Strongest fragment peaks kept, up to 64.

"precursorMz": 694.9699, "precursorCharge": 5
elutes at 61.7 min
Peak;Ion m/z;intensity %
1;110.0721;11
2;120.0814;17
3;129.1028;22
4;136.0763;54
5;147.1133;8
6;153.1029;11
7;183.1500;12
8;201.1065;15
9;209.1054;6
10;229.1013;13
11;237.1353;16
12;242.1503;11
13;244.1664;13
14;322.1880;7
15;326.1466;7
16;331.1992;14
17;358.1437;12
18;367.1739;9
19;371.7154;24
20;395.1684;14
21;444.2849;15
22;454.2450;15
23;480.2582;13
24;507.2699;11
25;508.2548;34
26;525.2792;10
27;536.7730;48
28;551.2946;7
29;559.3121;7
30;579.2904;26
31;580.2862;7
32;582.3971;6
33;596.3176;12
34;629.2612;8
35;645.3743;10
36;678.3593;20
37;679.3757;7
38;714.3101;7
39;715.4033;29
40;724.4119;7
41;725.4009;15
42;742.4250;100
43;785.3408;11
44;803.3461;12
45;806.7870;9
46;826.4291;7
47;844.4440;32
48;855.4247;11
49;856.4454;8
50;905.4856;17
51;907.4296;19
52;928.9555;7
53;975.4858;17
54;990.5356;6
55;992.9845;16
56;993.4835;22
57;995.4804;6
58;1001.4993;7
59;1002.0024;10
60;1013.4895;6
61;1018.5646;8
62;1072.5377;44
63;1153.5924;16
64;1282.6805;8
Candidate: GEAHLAVNDFELARADFQKVLQLYPNNKAAK
Certainty: 90%
PTMs: none
Molecular formula: C156H244N44O46
Calculated monoisotopic mass: 3469.8106 Da
Error: +0.7 ppm
Cleavages seen: 13 of 30
Protein match: Peptidyl-prolyl cis-trans isomerase FKBP4 (FKBP4, Q02790)
Taxon: Homo sapiens
Precursor neutral mass: 3469.813 Da
Residues whose order the peaks leave open: G1-H4, N8-D9, F10-D16, K19-Q22, N26-A30
Explained peaks: 110.07 (immonium H), 120.08 (immonium F), 129.10 (y1-H2O), 136.08 (immonium Y), 147.11 (y1), 209.11 (internal AH), 242.15 (internal LQ), 322.19 (internal AHL), 326.15 (internal PNN), 367.17 (a4), 371.72 (y7 2+), 395.17 (b4), 454.25 (internal PNNK), 480.26 (a5), 508.25 (b5), 525.28 (internal PNNKA), 551.29 (a6), 579.29 (b6), 596.32 (internal PNNKAA), 645.37 (y6), 678.36 (b7), 725.40 (y7-NH3), 742.43 (y7), 855.42 (b16 2+), 905.49 (y8), 907.43 (b9), 928.96 (b17 2+), 992.98 (b18 2+), 993.48 (b18 2+ 13C), 1018.56 (y9)

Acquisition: The sample originates from Homo sapiens. The enzyme used for digestion was trypsin. Fragmentation was carried out by HCD.